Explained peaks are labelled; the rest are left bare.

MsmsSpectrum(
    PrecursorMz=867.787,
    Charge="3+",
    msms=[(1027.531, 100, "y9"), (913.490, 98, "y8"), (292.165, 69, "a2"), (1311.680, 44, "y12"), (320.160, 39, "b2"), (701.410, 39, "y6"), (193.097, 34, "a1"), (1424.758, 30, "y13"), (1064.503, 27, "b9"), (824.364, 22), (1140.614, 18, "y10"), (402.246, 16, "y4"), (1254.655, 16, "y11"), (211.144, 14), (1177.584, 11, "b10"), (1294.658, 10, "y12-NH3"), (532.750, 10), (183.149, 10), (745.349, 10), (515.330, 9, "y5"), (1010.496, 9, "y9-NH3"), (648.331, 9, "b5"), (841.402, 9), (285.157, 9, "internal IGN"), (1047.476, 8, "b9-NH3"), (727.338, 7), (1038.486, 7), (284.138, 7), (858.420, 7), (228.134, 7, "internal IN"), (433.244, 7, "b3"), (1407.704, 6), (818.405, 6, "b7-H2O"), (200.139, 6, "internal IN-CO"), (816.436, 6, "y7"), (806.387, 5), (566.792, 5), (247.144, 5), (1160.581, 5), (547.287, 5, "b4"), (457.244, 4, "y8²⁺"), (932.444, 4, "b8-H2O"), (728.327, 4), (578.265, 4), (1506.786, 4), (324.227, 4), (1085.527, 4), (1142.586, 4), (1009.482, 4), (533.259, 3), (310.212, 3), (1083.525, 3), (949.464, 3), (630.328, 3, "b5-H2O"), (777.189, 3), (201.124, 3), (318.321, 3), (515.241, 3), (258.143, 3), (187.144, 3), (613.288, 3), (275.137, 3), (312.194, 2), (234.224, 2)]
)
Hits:
1. (+57.02)-YVINTSTNNIIGNINPDWIGGIR, 70%

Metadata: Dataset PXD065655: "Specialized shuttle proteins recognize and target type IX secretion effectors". Species: Flavobacterium johnsoniae. Sample details: strain: CJ1827 (streptomycin-resistant derivative of ATCC 17061); material: cell lysate; medium: Casitone Yeast Extract (CYE); extract: anti-GFP co-immunoprecipitation after DSSO cross-linking. Proteins were cut into peptides with trypsin. Measurements were performed with Q Exactive Plus as the instrument. Fragment m/z values are singly charged equivalents where a charge could be assigned, and as recorded otherwise.